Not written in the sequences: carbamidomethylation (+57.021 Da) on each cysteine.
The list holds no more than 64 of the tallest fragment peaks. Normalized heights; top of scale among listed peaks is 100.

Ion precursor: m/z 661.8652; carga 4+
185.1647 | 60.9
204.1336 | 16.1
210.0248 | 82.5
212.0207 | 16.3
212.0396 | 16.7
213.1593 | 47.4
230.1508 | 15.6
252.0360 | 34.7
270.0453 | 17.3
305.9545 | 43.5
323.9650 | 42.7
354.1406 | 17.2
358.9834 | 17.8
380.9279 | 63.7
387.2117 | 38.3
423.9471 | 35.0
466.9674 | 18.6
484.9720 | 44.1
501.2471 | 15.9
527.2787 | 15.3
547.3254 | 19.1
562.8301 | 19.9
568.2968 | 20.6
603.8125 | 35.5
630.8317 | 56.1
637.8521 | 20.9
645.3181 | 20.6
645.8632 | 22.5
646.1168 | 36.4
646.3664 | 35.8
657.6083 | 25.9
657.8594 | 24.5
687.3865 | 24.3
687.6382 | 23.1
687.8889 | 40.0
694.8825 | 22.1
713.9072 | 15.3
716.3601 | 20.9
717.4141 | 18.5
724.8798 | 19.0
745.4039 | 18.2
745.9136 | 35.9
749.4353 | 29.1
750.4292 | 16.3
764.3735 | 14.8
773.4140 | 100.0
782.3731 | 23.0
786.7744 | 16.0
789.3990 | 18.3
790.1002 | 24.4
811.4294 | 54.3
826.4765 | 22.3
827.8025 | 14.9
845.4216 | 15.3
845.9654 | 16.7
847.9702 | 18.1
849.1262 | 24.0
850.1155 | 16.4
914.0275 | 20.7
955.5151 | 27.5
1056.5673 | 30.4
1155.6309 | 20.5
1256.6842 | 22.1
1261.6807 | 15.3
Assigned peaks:
  204.1336 y2
  773.4140 y7
  387.2117 y7²⁺
  630.8317 y12²⁺
  694.8825 y13²⁺
  745.4039 y14²⁺
  811.4294 y23³⁺
  849.1262 y24³⁺
  213.1593 b2
  826.4765 b8
  955.5151 b9
  1056.5673 b10
  1155.6309 b11
  1256.6842 b12
  185.1647 a2
  645.8632 parent-CH4SO⁴⁺
  657.6083 parent-NH3⁴⁺
  646.1168 parent-CH4SO⁴⁺ 13C
  646.3664 parent-CH4SO⁴⁺ 13C2
  657.8594 parent-NH3⁴⁺ 13C
Peptide candidates:
  VLVERSAAETVTKGGIM(+15.99)LPEKSQGK (strong)
Molecular formula: C113H198N32O38S
Calculated monoisotopic mass: 2643.4266 Da
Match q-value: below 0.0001
Measured neutral mass: 2643.432 Da
Order not shown by the fragments: V3-A8, G14-L18, P19-Q23, G24-K25

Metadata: The study's record names Homo sapiens and Mus musculus. Digestion enzyme: trypsin. The instrument used was Q Exactive.